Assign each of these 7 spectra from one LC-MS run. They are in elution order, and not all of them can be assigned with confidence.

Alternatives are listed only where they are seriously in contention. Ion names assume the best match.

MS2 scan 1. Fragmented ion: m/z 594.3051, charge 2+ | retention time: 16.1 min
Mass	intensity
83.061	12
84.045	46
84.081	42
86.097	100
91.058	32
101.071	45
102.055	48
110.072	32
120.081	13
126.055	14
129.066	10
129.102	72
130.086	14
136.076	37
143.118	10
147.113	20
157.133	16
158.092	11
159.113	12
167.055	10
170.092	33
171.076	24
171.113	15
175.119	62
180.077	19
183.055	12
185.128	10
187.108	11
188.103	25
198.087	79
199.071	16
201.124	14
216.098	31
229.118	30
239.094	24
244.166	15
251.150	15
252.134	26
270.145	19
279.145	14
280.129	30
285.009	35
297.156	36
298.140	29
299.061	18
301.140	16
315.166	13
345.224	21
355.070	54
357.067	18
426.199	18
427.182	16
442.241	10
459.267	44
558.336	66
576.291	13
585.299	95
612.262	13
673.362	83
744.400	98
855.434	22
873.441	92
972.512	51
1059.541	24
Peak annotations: 175.119 y1 +R, 345.224 y3 +GL, 459.267 y4 +N, 558.336 y5 +V, 673.362 y6 +D, 744.400 y7 +A, 873.441 y8 +E, 972.512 y9 +V, 1059.541 y10 +S, 216.098 b2 +QS, 315.166 b3 +V, 158.092 y1-NH3, 442.241 y4-NH3, 855.434 y8-H2O, 198.087 b2-H2O, 199.071 b2-NH3, 297.156 b3-H2O, 298.140 b3-NH3, 426.199 b4-H2O, 427.182 b4-NH3, 612.262 b6-H2O, 101.071 a1, 188.103 a2, 585.299 precursor-H2O(2+), 143.118 int GL-CO, 159.113 int SV-CO, 171.113 int GL, 187.108 int SV, 201.124 int VE-CO, 229.118 int VE, 84.045 imm E-H2O, 86.097 imm L/I, 102.055 imm E
Peptide call: QSVEADVNGLR, firm
Calculated mass: 1186.5942 Da
Bonds covered: 9 of 10

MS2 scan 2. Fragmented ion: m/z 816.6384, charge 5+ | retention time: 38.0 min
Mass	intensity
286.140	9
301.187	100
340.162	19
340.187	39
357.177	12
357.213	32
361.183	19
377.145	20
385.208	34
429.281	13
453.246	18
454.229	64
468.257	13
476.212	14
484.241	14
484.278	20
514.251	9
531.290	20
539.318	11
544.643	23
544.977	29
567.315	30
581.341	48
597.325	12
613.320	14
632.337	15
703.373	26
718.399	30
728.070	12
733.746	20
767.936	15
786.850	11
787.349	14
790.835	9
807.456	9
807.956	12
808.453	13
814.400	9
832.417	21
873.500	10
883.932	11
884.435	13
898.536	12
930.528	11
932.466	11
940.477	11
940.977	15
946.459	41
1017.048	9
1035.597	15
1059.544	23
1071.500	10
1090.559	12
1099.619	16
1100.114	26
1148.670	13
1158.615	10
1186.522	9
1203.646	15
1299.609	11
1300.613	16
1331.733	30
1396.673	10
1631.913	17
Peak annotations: 301.187 y3 +PGK, 429.281 y4 +K, 898.536 y8, 1035.597 y9 +H, 1148.670 y10 +I, 718.399 y13(2+) +GTE, 767.936 y14(2+) +V, 1631.913 y15 +P, 544.643 y15(3+), 1099.619 y20(2+), 385.208 b4, 484.278 b5 +V, 613.320 b6 +E, 1071.500 b11, 1186.522 b12 +D, 1299.609 b13 +I, 883.932 b18(2+), 940.477 b19(2+) +L, 807.456 y15-H2O(2+), 357.213 a4, 286.140 int GDI, 340.162 int PGNA, 340.187 int PLE, 357.177 int LEN, 453.246 int PGNAL, 454.229 int PLEN, 484.241 int PVGTE, 567.315 int PLENI, 597.325 int PVGTEI, 544.977 y15(3+) iso1, 807.956 y15-H2O(2+) iso1, 808.453 y15-H2O(2+) iso2, 884.435 b18(2+) iso1, 940.977 b19(2+) iso1, 1100.114 y20(2+) iso1, 1300.613 b13 iso1
Peptide call: VGDIVESGENADIKPGNALPLENIPVGTEIHNIELKPGK as its M+2 isotope, fair; else VGDIVESGENADIKPGNALPLEN[+0.9840]IPVGTEIHNIELKPGK as its M+1 isotope, speculative
Either deamidation, or the instrument picked a heavier isotope.
From protein: Large ribosomal subunit protein uL2 (rplB, A3DJH5)

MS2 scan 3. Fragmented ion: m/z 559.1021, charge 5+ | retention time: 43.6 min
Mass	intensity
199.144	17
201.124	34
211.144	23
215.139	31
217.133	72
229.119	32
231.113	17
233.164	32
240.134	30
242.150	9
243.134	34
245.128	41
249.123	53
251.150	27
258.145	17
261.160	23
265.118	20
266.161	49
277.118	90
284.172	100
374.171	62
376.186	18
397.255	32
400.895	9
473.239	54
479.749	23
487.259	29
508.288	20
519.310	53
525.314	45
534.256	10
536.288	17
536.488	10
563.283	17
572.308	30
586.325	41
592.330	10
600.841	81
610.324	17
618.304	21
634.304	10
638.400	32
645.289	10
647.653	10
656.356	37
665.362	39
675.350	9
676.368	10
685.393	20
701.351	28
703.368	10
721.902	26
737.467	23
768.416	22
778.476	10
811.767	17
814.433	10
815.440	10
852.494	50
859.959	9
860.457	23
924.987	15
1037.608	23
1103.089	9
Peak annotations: 284.172 y2 +HK, 397.255 y3 +I, 525.314 y4 +Q, 638.400 y5 +L, 737.467 y6 +V, 852.494 y7 +D, 1037.608 y9 +GK, 519.310 y9(2+), 600.841 y10(2+) +Y, 400.895 y10(3+), 665.362 y11(2+) +E, 721.902 y12(2+) +L, 859.959 y14(2+) +FE, 768.416 y19(3+), 860.457 y21(3+) +FE, 211.144 b2 +LP, 487.259 b4 +FE, 586.325 b5 +V, 685.393 b6 +V, 814.433 b7 +E, 536.288 b9(2+) +KE, 266.161 y2-H2O, 508.288 y4-NH3, 592.330 y10-NH3(2+), 656.356 y11-H2O(2+), 199.144 int VV, 201.124 int EV-CO, 215.139 int EL-CO, 217.133 int PF-CO, 229.119 int EV, 240.134 int EK-H2O, 242.150 int LQ, 243.134 int EL, 245.128 int PF, 249.123 int FE-CO, 251.150 int IH, 258.145 int EK, 277.118 int FE, 374.171 int PFE, 376.186 int FEV, 473.239 int PFEV, 534.256 int EKEF, 572.308 int PFEVV, 701.351 int PFEVVE, 815.440 b7 iso1
Peptide call: LPFEVVEKEFELEYGKDVLQIHK as its M+2 isotope, firm
Calculated mass: 2788.4687 Da
Bonds covered: 16 of 22
From protein: Adenine phosphoribosyltransferase (apt, B5Y8Y0)

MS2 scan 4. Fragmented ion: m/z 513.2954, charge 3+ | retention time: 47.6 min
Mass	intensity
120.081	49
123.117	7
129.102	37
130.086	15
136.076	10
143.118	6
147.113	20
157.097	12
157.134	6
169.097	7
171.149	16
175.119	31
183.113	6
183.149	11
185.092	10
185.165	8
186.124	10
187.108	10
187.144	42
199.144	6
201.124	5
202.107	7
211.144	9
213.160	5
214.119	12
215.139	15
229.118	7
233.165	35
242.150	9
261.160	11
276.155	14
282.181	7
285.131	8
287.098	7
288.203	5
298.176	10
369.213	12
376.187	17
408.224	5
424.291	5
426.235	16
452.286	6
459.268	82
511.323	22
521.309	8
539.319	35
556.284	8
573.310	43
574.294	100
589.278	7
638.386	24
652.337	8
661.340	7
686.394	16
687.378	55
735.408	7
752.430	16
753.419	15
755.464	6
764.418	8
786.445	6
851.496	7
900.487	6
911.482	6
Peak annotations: 175.119 y1 +R, 288.203 y2 +I, 459.268 y4 +GN, 574.294 y5 +N[+0.9840], 687.378 y6 +L, 786.445 y7 +V, 900.487 y8 +N, 185.092 b2 +SP, 298.176 b3 +I, 369.213 b4 +A, 426.235 b5 +G, 539.319 b6 +L, 638.386 b7 +V, 752.430 b8 +N, 851.496 b9 +V, 408.224 b5-H2O, 521.309 b6-H2O, 735.408 b8-NH3, 157.097 a2, 511.323 a6, 183.149 int PI-CO, 185.165 int LV-CO, 186.124 int VN-CO, 201.124 int LN[+0.9840]-CO, 211.144 int PI, 213.160 int LV, 214.119 int VN, 229.118 int LN[+0.9840], 242.150 int IAG, 282.181 int PIA, 287.098 int N[+0.9840]GN, 452.286 int PIAGL
Peptide call: SPIAGLVNVLN[+0.9840]GNIR, good
Calculated mass: 1536.8624 Da
Bonds covered: 12 of 14
From protein: Large ribosomal subunit protein uL10 (rplJ, A3DIZ2)

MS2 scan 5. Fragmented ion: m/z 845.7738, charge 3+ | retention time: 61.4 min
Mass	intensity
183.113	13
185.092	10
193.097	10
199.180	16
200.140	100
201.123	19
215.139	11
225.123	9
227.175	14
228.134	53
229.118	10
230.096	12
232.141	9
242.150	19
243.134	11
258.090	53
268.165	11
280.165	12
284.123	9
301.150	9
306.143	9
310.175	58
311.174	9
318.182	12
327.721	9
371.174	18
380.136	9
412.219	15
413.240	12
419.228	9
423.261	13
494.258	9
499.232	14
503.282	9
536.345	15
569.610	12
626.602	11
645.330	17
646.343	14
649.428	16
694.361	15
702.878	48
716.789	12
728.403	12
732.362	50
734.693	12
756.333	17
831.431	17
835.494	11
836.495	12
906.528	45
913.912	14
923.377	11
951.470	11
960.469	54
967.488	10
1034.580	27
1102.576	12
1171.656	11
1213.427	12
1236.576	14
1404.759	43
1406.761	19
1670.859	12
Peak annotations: 310.175 y2 +YK, 423.261 y3 +I, 536.345 y4 +L, 649.428 y5 +I, 835.494 y7 +AD, 906.528 y8 +A, 1034.580 y9 +Q, 1404.759 y12 +PC[+57.0215]L, 702.878 y12(2+), 228.134 b2 +NI, 967.488 b9, 694.361 y12-NH3(2+), 311.174 b3-H2O, 412.219 b4-H2O, 200.140 a2, 318.182 int GFL, 371.174 int PC[+57.0215]L, 413.240 int ADIL, 499.232 int PC[+57.0215]LQ, 836.495 y7 iso1
Peptide call: NITTYGFLGYPC[+57.0215]LQAADILIYK as its M+1 isotope, good
Calculated mass: 2533.2927 Da
Bonds covered: 10 of 21
From protein: Tryptophan--tRNA ligase (trpS, A3DD92)

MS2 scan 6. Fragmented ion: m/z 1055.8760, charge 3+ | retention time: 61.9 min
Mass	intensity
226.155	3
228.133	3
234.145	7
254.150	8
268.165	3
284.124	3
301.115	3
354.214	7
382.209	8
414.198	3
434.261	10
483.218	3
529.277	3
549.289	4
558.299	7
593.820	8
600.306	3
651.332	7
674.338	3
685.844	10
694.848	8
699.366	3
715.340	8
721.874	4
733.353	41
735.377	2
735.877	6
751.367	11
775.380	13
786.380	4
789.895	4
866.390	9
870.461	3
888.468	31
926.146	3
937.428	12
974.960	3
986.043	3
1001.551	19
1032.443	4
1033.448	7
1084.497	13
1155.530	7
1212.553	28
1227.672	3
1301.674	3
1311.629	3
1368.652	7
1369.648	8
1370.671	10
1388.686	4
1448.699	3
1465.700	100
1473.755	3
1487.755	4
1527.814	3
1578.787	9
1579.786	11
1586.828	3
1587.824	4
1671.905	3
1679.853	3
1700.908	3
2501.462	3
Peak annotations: 234.145 y2 +SK, 434.261 y4 +SL, 549.289 y5 +D, 751.367 y7 +AM, 866.390 y8 +D, 937.428 y9 +A, 1084.497 y10 +F, 1155.530 y11 +A, 1212.553 y12 +G, 1311.629 y13 +V, 1368.652 y14 +G, 1465.700 y15 +P, 733.353 y15(2+), 1578.787 y16 +L, 789.895 y16(2+), 775.380 b7, 888.468 b8 +I, 1001.551 b9 +L, 558.299 b10(2+) +N, 593.820 b11(2+) +A, 651.332 b12(2+) +D, 1388.686 b13 +S, 694.848 b13(2+), 1487.755 b14 +V, 1586.828 b15 +V, 870.461 b8-H2O, 1370.671 b13-H2O, 685.844 b13-H2O(2+), 735.377 b14-H2O(2+), 735.877 b14-NH3(2+), 228.133 int LN, 254.150 int PGV, 268.165 int LPG, 301.115 int NAD, 382.209 int PGVGA, 414.198 int LNAD, 529.277 int PGVGAF, 1369.648 y14 iso1, 1579.786 y16 iso1, 1587.824 b15 iso1
Peptide call: TTSDKELILNADSVVLPGVGAFADAMDSLSK as its M+1 isotope, firm
Calculated mass: 3163.5959 Da
Bonds covered: 21 of 30
From protein: Imidazole glycerol phosphate synthase subunit HisH (hisH, A3DJF5)

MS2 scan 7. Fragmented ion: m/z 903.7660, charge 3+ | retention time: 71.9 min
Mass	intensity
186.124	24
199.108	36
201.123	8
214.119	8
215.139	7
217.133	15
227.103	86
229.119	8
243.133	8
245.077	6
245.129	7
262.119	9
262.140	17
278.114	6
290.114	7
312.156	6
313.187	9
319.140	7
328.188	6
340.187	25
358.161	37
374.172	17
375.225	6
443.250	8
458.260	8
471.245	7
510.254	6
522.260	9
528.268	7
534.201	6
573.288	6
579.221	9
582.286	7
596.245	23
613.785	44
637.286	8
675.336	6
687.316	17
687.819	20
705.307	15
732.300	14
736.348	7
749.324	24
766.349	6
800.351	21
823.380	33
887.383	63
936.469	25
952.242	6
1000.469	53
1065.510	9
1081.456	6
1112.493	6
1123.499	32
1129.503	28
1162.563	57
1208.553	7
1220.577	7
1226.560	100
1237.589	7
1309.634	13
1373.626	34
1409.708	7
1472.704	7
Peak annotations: 262.140 y2 +DK, 375.225 y3 +I, 522.260 y4 +M[+15.9949], 637.286 y5 +D, 800.351 y6 +Y, 887.383 y7 +S, 1000.469 y8 +I, 1129.503 y9 +E, 1226.560 y10 +P, 613.785 y10(2+), 1373.626 y11 +F, 687.316 y11(2+), 1472.704 y12 +V, 596.245 b5, 766.349 b7 +GL, 1123.499 b10 +LED, 458.260 y4-CH4SO, 573.288 y5-CH4SO, 736.348 y6-CH4SO, 823.380 y7-CH4SO, 936.469 y8-CH4SO, 1065.510 y9-CH4SO, 1112.493 y9-NH3, 1162.563 y10-CH4SO, 1208.553 y10-H2O, 1309.634 y11-CH4SO, 579.221 b5-NH3, 749.324 b7-NH3, 199.108 int PE-CO, 201.123 int IS, 215.139 int LE-CO, 217.133 int FP-CO, 227.103 int PE, 229.119 int DL, 243.133 int LE, 245.077 int ED, 245.129 int FP, 262.119 int NF, 278.114 int NY, 319.140 int NFG, 328.188 int DLV, 340.187 int PEI, 358.161 int LED, 374.172 int FPE, 471.245 int LLED, 705.307 int PEISYD, 687.819 y11(2+) iso1
Peptide call: GNYNFGLLEDLVFPEISYDM[+15.9949]IDK as its M+1 isotope, firm
Calculated mass: 2707.2727 Da
Bonds covered: 14 of 22
From protein: Large ribosomal subunit protein uL5 (rplE, B5Y976)

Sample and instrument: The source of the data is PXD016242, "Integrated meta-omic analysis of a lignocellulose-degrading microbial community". Sample details: organism: SEM1b microbial consortium (Ruminiclostridium thermocellum, Coprothermobacter proteolyticus, Methanothermobacter thermautotrophicus and others); material: cells from culture; medium: spruce cellulose medium; time: 13 h. Proteins were subjected to digestion with trypsin. Acquired on Q Exactive with HCD.